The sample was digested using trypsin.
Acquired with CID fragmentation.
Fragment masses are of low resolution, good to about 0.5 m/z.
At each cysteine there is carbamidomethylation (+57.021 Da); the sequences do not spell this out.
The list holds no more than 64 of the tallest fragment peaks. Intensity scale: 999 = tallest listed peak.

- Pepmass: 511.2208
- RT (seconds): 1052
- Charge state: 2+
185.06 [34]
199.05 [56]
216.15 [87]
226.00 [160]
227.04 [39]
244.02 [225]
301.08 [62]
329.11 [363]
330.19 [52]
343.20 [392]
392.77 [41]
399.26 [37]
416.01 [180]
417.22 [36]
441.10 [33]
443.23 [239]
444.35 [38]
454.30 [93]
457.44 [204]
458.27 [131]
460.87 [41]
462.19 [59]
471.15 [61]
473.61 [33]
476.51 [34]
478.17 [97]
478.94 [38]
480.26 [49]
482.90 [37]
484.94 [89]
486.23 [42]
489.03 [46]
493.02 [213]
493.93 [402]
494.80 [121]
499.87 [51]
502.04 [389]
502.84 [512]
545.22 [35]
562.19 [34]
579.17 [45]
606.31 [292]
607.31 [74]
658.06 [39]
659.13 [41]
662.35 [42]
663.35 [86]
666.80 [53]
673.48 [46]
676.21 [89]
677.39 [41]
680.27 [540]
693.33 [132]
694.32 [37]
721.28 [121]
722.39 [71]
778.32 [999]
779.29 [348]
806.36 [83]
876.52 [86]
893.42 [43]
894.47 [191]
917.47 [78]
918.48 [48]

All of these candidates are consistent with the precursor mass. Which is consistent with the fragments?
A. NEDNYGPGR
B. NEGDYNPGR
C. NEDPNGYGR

Option: B; peptide: NEGDYNPGR. The counts of b and y ions that match are 7 for A, 11 for B and 5 for C.

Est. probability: 99%
Peak annotations: y7 778.32; prec-H2O++ 502.04; y3 329.11; y7 isotope 779.29; y5 606.31; y4 443.23; b2 244.02; b4 416.01; b2-H2O 226.00; b6 693.33; y6 721.28; y8++ 454.30; b6-NH3 676.21; a2 216.15; y5 isotope 607.31; y6 isotope 722.39; b3 301.08; b5 579.17; b6-NH3 isotope 677.39; y4 isotope 444.35; b6 isotope 694.32; b5-NH3 562.19